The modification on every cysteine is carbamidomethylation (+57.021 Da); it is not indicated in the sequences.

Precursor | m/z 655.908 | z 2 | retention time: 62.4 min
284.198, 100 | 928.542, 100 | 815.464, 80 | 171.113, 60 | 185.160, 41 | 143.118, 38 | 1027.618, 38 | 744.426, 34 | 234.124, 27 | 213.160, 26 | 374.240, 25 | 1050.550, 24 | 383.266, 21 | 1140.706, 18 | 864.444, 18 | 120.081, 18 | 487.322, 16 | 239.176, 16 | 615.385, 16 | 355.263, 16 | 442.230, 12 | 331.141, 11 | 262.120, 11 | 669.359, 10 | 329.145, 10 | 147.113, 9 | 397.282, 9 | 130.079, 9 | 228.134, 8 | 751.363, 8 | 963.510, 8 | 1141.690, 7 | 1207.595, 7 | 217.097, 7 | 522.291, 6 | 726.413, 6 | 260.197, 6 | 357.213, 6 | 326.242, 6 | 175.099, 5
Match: AVLVLAEQLNLK [99%]
Modified residues: none | Monoisotopic mass: 1309.7969 Da | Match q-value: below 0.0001 | Measured neutral mass: 1309.801 Da | Residues whose order the peaks leave open: A1-V2
Annotated peaks: 284.20 (b3), 928.54 (y8), 815.46 (y7), 171.11 (b2), 143.12 (a2), 1027.62 (y9), 744.43 (y6), 213.16 (internal-VL), 374.24 (y3), 383.27 (b4), 1140.71 (y10), 487.32 (y4), 615.39 (y5), 442.23 (internal-LAEQ), 329.15 (internal-AEQ), 147.11 (y1), 397.28 (internal-LVLA), 228.13 (internal-LN), 726.41 (y6-H2O), 260.20 (y2), 357.21 (y3-NH3), 326.24 (internal-LVL)
Probable co-eluting peptide: NFSVLNDFVEK, charge 2, m/z 656.33; its peaks: 262.12 (b2), 522.29 (y4), 751.36 (y6), 864.44 (y7), 963.51 (y8), 1050.55 (y9)

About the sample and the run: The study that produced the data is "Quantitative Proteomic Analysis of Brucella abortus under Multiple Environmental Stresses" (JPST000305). The sample material stems from Brucella abortus. Brucella abortus was exposed for 3 h to seven single stresses (serum, nutrient starvation, acid/heat/salt/osmotic, peroxide/nitric oxide, oxygen deficiency, iron limitation, polymyxin B) and a combined multi-stress, then compared with a control grown in tryptic soy broth. Label-free proteomics quantified the proteome changes, with two biological and two technical replicates per condition. Experimental condition: strain: 104-M; material: cells. Cleavage enzyme: trypsin. The data come from Q Exactive.